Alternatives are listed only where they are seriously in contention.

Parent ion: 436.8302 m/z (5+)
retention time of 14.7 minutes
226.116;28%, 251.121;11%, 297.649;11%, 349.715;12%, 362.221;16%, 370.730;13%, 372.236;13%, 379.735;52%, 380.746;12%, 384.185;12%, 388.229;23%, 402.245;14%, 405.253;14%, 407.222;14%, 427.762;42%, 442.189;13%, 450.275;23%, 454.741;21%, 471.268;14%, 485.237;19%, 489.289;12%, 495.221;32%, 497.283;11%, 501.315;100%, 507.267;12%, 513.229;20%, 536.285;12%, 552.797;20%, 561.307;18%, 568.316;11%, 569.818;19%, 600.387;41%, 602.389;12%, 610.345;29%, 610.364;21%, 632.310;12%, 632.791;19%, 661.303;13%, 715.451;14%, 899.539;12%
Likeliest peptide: ESDKAFMSKQEGNKVVNRL - 60%
Observed mass: 2179.115 Da
Matched peaks: y3 402.25, y4 501.32, y5 600.39, y8 899.54, y8 2+ 450.28, y10-H2O 2+ 569.82, b4-H2O 442.19, b5-H2O 513.23, b11-NH3 2+ 632.79, b12-NH3 2+ 661.30

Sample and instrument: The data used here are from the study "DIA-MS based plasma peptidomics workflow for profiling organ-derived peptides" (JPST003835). The sample originates from Mus musculus. The sample: material: plasma; extract: endogenous peptide extract. Note that the peptides were measured with no protease digestion. Tandem mass spectra were obtained on timsTOF HT.